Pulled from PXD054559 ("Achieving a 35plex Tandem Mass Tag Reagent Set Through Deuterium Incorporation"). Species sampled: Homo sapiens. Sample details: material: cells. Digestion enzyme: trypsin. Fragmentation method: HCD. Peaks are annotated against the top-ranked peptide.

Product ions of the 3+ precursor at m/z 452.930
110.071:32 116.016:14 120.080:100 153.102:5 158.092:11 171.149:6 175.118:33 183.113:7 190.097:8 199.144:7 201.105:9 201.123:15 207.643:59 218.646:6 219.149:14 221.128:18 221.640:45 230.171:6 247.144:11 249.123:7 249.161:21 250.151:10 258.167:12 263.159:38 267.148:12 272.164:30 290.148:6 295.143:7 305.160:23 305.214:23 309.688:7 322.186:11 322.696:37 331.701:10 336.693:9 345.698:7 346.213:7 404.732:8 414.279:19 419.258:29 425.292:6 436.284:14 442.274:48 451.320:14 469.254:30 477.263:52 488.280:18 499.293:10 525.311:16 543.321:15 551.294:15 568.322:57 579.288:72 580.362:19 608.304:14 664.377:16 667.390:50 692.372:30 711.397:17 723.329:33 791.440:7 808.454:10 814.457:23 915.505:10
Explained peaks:
175.12 → y1 +R
322.19 → y2 +F
469.25 → y3 +F
568.32 → y4 +V
667.39 → y5 +V
814.46 → y6 +F
915.51 → y7 +T
442.27 → b1 +[TMTpro]-H
221.64 → b1²⁺
543.32 → b2 +T
272.16 → b2²⁺
345.70 → b3²⁺ +F
158.09 → y1-NH3
305.16 → y2-NH3
551.29 → y4-NH3
525.31 → b2-H2O
263.16 → b2-H2O²⁺
336.69 → b3-H2O²⁺
414.28 → a1
171.15 → internal VV-CO
199.14 → internal VV
219.15 → internal FV-CO
221.13 → internal TF-CO
247.14 → internal FV
249.12 → internal TF
267.15 → internal FF-CO
295.14 → internal FF
346.21 → internal FVV
110.07 → imm(H)
120.08 → imm(F)
305.21 → tag ion
Likeliest peptide: [TMTpro]-HTFVVFFR 0.99
Mods: a TMTpro tag on the N-terminus | Elemental formula: C61[13C]7H98N14[15N]2O13 | Theoretical neutral mass: 1355.7675 Da | Explained intensity: 55% | Bond coverage: 7 of 7 | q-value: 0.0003 | Protein's organism: Homo sapiens | Precursor neutral mass: 1355.768 Da | Residues the ladder does not order: none